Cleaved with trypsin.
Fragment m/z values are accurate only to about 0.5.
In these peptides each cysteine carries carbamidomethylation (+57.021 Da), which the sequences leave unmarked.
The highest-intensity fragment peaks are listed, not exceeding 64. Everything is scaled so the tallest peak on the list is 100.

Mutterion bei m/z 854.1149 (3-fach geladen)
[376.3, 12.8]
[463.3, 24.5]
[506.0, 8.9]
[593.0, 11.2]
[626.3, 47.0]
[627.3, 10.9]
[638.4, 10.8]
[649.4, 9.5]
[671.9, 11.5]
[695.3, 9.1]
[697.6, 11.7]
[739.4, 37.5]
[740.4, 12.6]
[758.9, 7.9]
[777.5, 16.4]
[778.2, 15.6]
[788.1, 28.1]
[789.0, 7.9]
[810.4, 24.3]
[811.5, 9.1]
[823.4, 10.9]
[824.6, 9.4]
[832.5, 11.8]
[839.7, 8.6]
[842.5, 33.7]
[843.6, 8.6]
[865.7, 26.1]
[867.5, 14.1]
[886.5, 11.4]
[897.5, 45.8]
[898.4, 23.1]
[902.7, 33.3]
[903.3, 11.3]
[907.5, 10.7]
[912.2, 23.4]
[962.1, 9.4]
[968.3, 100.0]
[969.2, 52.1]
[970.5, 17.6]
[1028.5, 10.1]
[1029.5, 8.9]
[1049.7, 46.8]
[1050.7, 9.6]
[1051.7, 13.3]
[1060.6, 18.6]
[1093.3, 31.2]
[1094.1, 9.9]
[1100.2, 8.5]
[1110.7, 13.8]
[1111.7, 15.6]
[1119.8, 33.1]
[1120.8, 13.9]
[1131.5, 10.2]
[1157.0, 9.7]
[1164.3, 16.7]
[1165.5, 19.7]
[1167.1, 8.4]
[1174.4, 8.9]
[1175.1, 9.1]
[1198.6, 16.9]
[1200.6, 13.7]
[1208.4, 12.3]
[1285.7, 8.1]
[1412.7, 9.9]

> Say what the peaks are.
376.3	y4
463.3	y5 +S
626.3	y6 +Y
739.4	y7 +L
810.4	y8 +A
897.5	y9 +S
1131.5	y11 +YA
962.1	y19^2+
1110.7	y22^2+ +TPV
865.7	b8
1028.5	b9 +Y
1285.7	b12 +GLS
671.9	b13^2+ +G
832.5	b16^2+ +SYA
968.3	b19^2+ +SAL
1049.7	b20^2+ +Y
1093.3	b21^2+ +S
1164.3	b23^2+ +AA
788.1	b15-18^2+
902.7	b18-18^2+
1119.8	b22-18^2+
638.4	b6 or y13^2+
1198.6	b11 or b24-18^2+
627.3	y6 isotope
740.4	y7 isotope
811.5	y8 isotope
898.4	y9 isotope

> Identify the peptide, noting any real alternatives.
LVQTPVQVYGLSGSYASALYSAASK
ID confidence: 99%

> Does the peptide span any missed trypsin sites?
Zero missed sites.

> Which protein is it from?
Oligomycin sensitivity conferral protein (A0A8W8J504), residues 22 to 46.